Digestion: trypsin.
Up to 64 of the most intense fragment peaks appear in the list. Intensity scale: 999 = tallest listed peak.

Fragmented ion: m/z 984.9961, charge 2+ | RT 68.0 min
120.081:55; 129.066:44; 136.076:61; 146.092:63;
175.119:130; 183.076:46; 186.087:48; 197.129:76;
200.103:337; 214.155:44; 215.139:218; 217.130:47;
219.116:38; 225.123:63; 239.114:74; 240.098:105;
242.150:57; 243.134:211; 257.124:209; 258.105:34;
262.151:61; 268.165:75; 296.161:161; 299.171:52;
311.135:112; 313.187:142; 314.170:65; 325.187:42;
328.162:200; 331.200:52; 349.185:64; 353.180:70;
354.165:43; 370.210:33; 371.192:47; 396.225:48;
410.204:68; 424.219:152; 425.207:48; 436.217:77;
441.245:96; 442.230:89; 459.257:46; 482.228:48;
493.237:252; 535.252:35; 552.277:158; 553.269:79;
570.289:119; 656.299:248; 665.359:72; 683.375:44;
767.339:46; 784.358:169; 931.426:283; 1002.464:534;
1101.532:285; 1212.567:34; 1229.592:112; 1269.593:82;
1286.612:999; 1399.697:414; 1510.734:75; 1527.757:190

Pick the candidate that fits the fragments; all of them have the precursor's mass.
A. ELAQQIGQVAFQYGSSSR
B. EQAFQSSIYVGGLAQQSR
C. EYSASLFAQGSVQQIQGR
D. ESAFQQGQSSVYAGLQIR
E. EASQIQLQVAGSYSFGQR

A = ELAQQIGQVAFQYGSSSR.

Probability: 99%
Peak identities: y1 = 175.119, y2 = 262.151, y3 = 349.185, y4 = 436.217, y5 = 493.237, y6 = 656.299, y7 = 784.358, y8 = 931.426, y9 = 1002.464, y10 = 1101.532, y11 = 1229.592, y12 = 1286.612, y13 = 1399.697, y14 = 1527.757, b2 = 243.134, b3 = 314.170, b4 = 442.230, b5 = 570.289, b6 = 683.375, y7-17 = 767.339, y11-17 = 1212.567, y12-17 = 1269.593, y14-17 = 1510.734, b2-18 = 225.123, b3-18 = 296.161, b4-18 = 424.219, b4-17 = 425.207, b5-18 = 552.277, b6-18 = 665.359, a2 = 215.139, int GQ = 186.087, int AQ = 200.103, int QI-28 = 214.155, int QI = 242.150, int QQ = 257.124, int QIG = 299.171, int LAQ = 313.187, int AQQ = 328.162, int QQI = 370.210, int LAQQ = 441.245, Imm-F = 120.081, Imm-Y = 136.076